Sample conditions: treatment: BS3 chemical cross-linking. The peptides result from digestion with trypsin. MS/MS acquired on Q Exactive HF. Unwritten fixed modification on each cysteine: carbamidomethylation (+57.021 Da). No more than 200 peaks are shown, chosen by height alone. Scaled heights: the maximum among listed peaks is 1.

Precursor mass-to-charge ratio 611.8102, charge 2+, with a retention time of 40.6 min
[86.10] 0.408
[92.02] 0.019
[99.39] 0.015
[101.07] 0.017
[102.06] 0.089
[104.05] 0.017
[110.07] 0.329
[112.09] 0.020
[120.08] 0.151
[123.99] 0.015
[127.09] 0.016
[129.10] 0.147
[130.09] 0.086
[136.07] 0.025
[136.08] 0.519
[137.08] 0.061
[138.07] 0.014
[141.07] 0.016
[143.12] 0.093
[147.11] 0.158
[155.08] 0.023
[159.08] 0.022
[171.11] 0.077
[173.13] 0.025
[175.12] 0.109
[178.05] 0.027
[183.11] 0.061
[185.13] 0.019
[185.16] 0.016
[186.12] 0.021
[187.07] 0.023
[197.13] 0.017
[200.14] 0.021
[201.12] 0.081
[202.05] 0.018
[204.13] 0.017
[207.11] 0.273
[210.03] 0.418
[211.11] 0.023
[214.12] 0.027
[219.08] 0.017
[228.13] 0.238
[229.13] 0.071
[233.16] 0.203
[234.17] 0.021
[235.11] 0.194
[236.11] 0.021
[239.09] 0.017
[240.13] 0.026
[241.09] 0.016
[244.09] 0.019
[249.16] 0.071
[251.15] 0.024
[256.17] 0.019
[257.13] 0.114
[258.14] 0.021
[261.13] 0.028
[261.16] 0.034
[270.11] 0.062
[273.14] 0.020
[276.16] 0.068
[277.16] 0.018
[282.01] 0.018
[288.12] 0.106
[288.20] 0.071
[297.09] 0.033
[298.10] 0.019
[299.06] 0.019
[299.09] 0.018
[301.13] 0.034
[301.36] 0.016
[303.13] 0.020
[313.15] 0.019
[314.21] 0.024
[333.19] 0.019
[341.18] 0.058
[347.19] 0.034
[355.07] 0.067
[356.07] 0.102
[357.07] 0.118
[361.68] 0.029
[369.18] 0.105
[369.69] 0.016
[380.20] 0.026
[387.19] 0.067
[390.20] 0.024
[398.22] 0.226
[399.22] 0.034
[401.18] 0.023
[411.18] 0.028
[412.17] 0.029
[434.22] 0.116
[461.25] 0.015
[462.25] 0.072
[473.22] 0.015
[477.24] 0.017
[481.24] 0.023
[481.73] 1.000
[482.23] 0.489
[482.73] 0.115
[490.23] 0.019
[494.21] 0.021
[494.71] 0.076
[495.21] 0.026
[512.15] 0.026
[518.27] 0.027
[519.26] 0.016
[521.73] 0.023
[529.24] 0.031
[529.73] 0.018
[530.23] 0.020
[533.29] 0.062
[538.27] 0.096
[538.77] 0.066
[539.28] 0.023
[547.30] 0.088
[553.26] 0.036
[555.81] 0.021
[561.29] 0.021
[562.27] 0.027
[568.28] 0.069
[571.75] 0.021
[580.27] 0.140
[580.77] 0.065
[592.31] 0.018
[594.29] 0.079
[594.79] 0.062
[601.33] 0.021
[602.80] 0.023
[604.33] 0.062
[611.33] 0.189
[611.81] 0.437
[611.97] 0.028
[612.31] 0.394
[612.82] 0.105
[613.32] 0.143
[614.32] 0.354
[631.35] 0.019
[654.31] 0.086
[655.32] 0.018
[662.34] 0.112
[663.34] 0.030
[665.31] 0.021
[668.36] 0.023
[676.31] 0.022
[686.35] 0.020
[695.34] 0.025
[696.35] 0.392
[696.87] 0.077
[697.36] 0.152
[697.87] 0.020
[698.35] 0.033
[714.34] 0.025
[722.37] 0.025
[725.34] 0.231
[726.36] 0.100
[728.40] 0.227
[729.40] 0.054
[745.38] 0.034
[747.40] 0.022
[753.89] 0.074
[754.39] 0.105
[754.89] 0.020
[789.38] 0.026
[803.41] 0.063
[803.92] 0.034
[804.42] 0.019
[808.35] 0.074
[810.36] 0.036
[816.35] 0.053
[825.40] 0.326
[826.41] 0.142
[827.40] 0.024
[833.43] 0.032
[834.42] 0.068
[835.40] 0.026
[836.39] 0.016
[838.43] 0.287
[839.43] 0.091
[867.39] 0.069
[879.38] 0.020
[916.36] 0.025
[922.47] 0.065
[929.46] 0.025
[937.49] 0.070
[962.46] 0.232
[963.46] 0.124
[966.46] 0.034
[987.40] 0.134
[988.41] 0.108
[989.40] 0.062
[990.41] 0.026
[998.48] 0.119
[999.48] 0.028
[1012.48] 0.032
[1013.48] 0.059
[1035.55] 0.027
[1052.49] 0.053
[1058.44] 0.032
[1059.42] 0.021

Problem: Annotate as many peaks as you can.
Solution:
y1 +K: 147.11
y2 +E: 276.16
y3 +A: 347.19
y4 +S: 434.22
y5 +I: 547.30
y6 +D: 662.34
y7 +Y: 825.40
y8 +H: 962.46
y8++: 481.73
y9++ +L: 538.27
b2 +FL: 261.16
b3 +H: 398.22
b4 +Y: 561.29
b5 +D: 676.31
b6 +I: 789.38
y1-H2O: 129.10
y1-NH3: 130.09
y2-H2O: 258.14
y8-NH3++: 473.22
b3-H2O: 380.20
a2: 233.16
a4: 533.29
SAE-H2O internal: 270.11
SAE internal: 288.12
DISA internal: 387.19
LHYD internal: 529.24
immonium L/I: 86.10
immonium E: 102.06
immonium H: 110.07
immonium F: 120.08
immonium Y: 136.08
immonium Y M+1: 137.08
a2 M+1: 234.17
b3 M+1: 399.22
y8++ M+1: 482.23
y8++ M+2: 482.73
y9++ M+1: 538.77
y6 M+1: 663.34
y7 M+1: 826.41
y8 M+1: 963.46

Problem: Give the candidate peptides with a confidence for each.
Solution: FLHYDISAEK (99%)

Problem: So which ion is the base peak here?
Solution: The signal at m/z 481.73 is annotated y8++: the last 8 residues (HYDISAEK), charge 2+.